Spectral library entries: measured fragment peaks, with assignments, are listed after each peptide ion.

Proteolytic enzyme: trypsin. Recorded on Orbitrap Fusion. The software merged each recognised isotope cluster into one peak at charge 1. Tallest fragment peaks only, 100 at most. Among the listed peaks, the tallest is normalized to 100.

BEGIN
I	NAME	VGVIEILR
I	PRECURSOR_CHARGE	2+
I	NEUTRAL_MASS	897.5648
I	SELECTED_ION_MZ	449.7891
Mass, rel. int., Ion
101.005, 3, 
103.022, 3, 
106.721, 3, 
110.072, 9, 
120.081, 11, 
129.102, 13, a2
136.076, 9, 
148.249, 3, 
149.045, 16, 
150.970, 7, 
151.041, 9, 
157.097, 12, b2
157.134, 14, 
159.113, 4, 
160.043, 6, 
162.938, 9, 
167.055, 12, 
168.055, 6, 
169.053, 15, 
173.128, 4, 
175.119, 23, y1
178.053, 22, 
180.949, 6, 
185.129, 10, 
185.164, 7, 
186.091, 18, 
187.025, 4, 
199.180, 48, 
210.026, 13, 
211.145, 6, 
220.926, 19, 
223.064, 16, 
224.064, 3, 
225.041, 6, 
225.064, 10, 
227.041, 11, 
227.174, 23, 
243.134, 10, 
256.165, 10, b3
271.174, 7, y2-NH3
305.015, 4, 
316.008, 5, 
331.017, 4, 
343.015, 17, 
345.013, 11, 
355.070, 4, 
359.027, 8, 
360.030, 13, 
361.026, 90, 
363.024, 100, 
401.288, 9, y3
415.033, 10, 
430.278, 14, 
431.087, 9, 
443.388, 4, 
486.305, 4, 
487.308, 5, 
530.327, 33, y4
559.320, 18, 
599.386, 4, 
600.392, 12, 
643.414, 44, y5
672.402, 52, 
711.778, 4, 
713.474, 9, 
742.475, 9, y6
799.499, 56, y7
END
Certainty: firm

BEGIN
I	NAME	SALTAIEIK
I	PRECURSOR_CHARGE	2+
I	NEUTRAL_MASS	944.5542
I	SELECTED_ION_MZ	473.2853
Mass, rel. int., Ion
101.071, 13, 
102.624, 6, 
103.021, 15, 
104.017, 7, 
110.071, 10, 
115.021, 54, 
118.032, 6, 
120.081, 29, 
127.087, 8, 
129.102, 17, y1-H2O
130.087, 9, y1-NH3
131.082, 76, a2
134.994, 13, 
136.076, 7, 
142.032, 5, 
144.047, 6, 
146.063, 5, 
147.113, 13, y1
153.037, 13, 
157.134, 11, 
158.092, 7, 
159.077, 45, b2
159.090, 6, 
160.043, 100, 
163.007, 4, 
171.047, 18, 
173.129, 10, 
175.119, 24, 
176.020, 19, 
178.053, 82, 
179.037, 26, 
183.150, 13, 
185.129, 11, 
187.144, 44, 
192.999, 9, 
200.141, 14, 
201.124, 9, 
203.019, 5, 
210.026, 29, 
212.043, 5, 
215.139, 20, 
220.064, 16, 
221.033, 30, 
243.135, 11, 
260.197, 23, y2
262.056, 92, 
263.041, 22, 
286.176, 8, int. ALT
294.029, 28, 
295.014, 15, 
314.169, 6, int. AIE
360.202, 10, 
369.081, 5, 
371.230, 10, y3-H2O
374.824, 5, 
389.238, 9, y3
397.211, 6, 
415.220, 18, int. TAIE
459.266, 19, 
572.350, 10, 
573.354, 20, y5
617.364, 7, 
674.401, 40, y6
718.404, 11, 
730.425, 15, 
732.503, 6, 
787.490, 13, y7
END
Certainty: firm

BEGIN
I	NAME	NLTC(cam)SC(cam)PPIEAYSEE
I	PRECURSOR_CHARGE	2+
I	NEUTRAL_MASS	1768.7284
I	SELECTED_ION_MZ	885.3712
Mass, rel. int., Ion
102.055, 21, imm. E
118.896, 6, 
130.049, 6, y1-H2O
133.043, 7, imm. C(cam)
134.993, 6, 
136.076, 100, imm. Y
148.060, 44, y1
176.018, 6, 
178.053, 29, 
189.086, 43, int. SE-CO
199.071, 11, int. SE-H2O
200.139, 24, a2
201.086, 13, int. EA
207.113, 7, 
210.025, 69, 
212.021, 12, 
217.082, 94, int. SE
228.135, 35, b2
233.091, 6, 
236.039, 8, 
241.082, 20, 
248.068, 6, int. C(cam)S
252.037, 15, 
259.092, 88, y2-H2O
268.014, 12, 
277.101, 17, y2
280.203, 10, 
294.208, 6, 
302.371, 7, 
308.195, 16, int. PPI
311.171, 17, b3-H2O
329.180, 12, b3
340.188, 12, int. PIE
364.136, 29, y3
415.159, 7, 
433.173, 11, 
437.238, 66, int. PPIE
470.991, 6, 
491.143, 7, 
508.279, 38, int. PPIEA
527.201, 8, y4
671.338, 20, int. PPIEAY
718.246, 7, 
736.270, 35, b6
740.361, 9, 
1034.471, 60, y9
1035.460, 12, 
1225.507, 8, 
1391.286, 7, 
1665.590, 12, 
END
Certainty: firm

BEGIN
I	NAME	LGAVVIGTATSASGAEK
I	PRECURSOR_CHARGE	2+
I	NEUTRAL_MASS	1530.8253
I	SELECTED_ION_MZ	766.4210
Mass, rel. int., Ion
103.021, 3, 
115.021, 3, 
129.102, 8, y1-H2O
130.086, 3, y1-NH3
136.075, 4, 
143.118, 9, a2
147.113, 7, y1
160.042, 6, 
171.113, 33, b2
171.149, 10, int. VV-CO
178.054, 19, 
185.165, 5, int. VI-CO
197.128, 9, 
199.144, 9, int. VV
210.025, 39, 
213.161, 5, int. VI
216.098, 3, int. ASG
223.046, 5, 
228.135, 29, int. GAV
242.150, 68, b3
270.183, 9, int. AVV
288.471, 3, 
296.197, 11, 
299.209, 5, 
313.224, 65, a4
320.025, 3, 
325.187, 3, 
327.202, 34, int. GAVV
341.219, 77, b4
395.265, 12, 
404.213, 10, y4
409.282, 5, 
412.293, 31, a5
440.287, 43, b5
454.301, 8, 
491.247, 18, y5
562.286, 10, y6
649.313, 11, y7
750.362, 11, y8
773.336, 3, 
821.397, 13, y9
902.486, 5, 
922.437, 17, 
961.446, 6, 
979.472, 100, y11
1059.711, 5, 
1074.539, 4, y12-H2O
1076.566, 5, 
1092.552, 73, y12
1173.570, 4, 
1191.625, 31, y13
1193.578, 4, 
END
Certainty: firm